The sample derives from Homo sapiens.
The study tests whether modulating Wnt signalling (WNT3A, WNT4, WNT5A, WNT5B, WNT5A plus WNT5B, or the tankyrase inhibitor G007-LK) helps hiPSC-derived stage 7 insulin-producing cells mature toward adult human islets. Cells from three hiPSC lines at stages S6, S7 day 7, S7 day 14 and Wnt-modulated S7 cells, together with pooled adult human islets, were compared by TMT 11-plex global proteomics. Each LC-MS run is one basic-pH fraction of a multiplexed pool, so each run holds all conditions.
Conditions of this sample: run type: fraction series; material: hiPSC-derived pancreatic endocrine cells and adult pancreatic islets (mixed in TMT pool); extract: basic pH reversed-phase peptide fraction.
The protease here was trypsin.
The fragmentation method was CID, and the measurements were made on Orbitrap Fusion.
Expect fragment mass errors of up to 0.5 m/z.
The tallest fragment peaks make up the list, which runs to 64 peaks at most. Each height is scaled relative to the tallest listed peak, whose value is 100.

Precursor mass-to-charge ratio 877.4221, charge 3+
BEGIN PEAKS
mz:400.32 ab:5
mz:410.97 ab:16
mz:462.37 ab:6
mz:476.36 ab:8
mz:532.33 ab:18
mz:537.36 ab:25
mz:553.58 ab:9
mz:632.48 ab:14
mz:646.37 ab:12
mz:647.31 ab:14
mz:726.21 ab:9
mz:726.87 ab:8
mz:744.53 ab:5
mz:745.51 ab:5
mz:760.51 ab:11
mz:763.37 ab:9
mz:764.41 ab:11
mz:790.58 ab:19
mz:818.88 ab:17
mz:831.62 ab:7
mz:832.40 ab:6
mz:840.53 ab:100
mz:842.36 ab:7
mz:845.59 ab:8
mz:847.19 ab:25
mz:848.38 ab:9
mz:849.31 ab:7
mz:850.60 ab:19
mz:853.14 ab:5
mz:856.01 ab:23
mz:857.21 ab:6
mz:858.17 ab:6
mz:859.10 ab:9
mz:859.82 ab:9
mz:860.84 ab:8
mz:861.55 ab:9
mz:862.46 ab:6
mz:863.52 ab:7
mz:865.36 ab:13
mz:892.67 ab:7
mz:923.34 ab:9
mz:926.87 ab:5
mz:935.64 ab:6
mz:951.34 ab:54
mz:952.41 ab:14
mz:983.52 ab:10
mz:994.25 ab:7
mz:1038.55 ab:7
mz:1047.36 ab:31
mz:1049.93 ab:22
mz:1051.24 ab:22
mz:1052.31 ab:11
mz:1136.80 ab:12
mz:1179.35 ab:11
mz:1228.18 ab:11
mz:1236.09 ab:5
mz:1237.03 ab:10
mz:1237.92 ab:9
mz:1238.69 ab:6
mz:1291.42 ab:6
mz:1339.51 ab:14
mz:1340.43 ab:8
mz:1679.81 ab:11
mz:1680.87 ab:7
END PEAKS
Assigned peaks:
- 532.33: y6
- 647.31: y7
- 760.51: y8
- 847.19: y9
- 1339.51: y13
- 1679.81: y16
- 840.53: y16^2
- 1047.36: y20^2
- 744.53: y21^3
- 537.36: b3
- 410.97: b6^2
- 951.34: b7
- 476.36: b7^2
- 553.58: b9^2
- 646.37: b10^2
- 726.21: b11^2
- 790.58: b12^2
- 818.88: b13^2
- 892.67: b14^2
- 1049.93: b17^2
- 1038.55: y20-18^2
- 926.87: b15-18^2
- 983.52: b16-18^2
- 763.37: b5 or y14^2
- 1179.35: b21^2 or y12
- 848.38: y9 iso1
- 952.41: b7 iso1
- 1340.43: y13 iso1
- 1680.87: y16 iso1
Best candidate: (+229.16)-GIHPEGMPGWC(+57.02)QGFSLDGGSGVR (confidence 0.99)
Share of listed intensity explained: 61% | Backbone bonds with an ion: 13 of 22 | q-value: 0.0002 | Protein's organism: Homo sapiens